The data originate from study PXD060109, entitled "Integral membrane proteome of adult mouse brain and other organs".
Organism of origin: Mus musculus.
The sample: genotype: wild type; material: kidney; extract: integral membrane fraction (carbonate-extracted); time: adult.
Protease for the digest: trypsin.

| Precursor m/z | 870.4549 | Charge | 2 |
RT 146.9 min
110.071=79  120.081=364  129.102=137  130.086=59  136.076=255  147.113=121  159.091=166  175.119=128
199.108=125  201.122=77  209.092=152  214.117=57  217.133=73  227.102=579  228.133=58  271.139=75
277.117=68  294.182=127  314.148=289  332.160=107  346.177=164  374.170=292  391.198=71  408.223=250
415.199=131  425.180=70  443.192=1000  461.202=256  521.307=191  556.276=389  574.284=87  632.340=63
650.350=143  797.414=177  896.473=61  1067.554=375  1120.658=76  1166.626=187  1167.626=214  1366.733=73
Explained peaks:
* 147.113 = y(1)
* 294.182 = y(2)
* 408.223 = y(3)
* 521.307 = y(4)
* 650.350 = y(5)
* 797.414 = y(6)
* 1067.554 = y(9)
* 1166.626 = y(10)
* 1366.733 = y(12)
* 227.102 = b(2)
* 374.170 = b(3)
* 461.202 = b(4)
* 574.284 = b(5)
* 129.102 = y(1)-H2O
* 130.086 = y(1)-NH3
* 391.198 = y(3)-NH3
* 632.340 = y(5)-H2O
* 209.092 = b(2)-H2O
* 443.192 = b(4)-H2O
* 556.276 = b(5)-H2O
* 199.108 = a(2)
* 346.177 = a(3)
* 201.122 = internal-SL
* 214.117 = internal-NV
* 228.133 = internal-LN
* 271.139 = internal-VGN
* 277.117 = internal-FE
* 314.148 = internal-PFS-H2O
* 332.160 = internal-PFS
* 120.081 = immonium F
* 1167.626 = y(10) iso1
Top hit: [+27.9949]-TPFSLVGNVFELNFK, highly likely, 90%
Molecular formula: C83H122N18O23 | Theoretical neutral mass: 1738.8930 Da | Precursor error: +1.3 ppm | Bonds covered: 11 of 14 | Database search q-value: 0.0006 | Species: Mus musculus | Observed mass: 1738.895 Da | Residues the ladder does not order: T1-P2, G7-V9